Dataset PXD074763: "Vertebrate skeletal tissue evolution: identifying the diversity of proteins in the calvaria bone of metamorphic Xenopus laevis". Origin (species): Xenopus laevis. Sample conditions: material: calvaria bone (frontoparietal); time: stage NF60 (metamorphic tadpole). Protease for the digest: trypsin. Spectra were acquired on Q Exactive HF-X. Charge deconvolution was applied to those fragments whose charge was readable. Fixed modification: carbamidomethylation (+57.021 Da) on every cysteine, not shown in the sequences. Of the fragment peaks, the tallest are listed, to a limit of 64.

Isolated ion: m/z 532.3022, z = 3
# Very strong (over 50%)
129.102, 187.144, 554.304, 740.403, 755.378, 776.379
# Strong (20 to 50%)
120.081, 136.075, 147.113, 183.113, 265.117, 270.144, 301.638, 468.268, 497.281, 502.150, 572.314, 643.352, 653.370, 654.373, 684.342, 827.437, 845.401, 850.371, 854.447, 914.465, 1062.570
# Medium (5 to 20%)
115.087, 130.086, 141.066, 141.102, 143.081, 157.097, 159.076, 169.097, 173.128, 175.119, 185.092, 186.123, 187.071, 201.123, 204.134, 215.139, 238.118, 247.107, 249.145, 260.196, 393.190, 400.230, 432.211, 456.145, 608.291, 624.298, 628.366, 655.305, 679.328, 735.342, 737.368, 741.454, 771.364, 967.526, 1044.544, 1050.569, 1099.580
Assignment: GKETVLLVATDGHVR
Confidence: firm
Competing matches: -
Mods: none; Elemental formula: C69H119N21O22; Precursor error: +0.6 ppm; Cleavages seen: 7 of 14; Precursor neutral mass: 1593.885 Da
Fragment ions: 169.097 (b(2)-NH3), 175.119 (y(1)), 186.123 (b(2)), 468.268 (y(4)), 628.366 (b(6)), 684.342 (y(6)), 737.368 (y(7)-H2O), 741.454 (b(7)), 755.378 (y(7)), 854.447 (y(8)), 967.526 (y(9))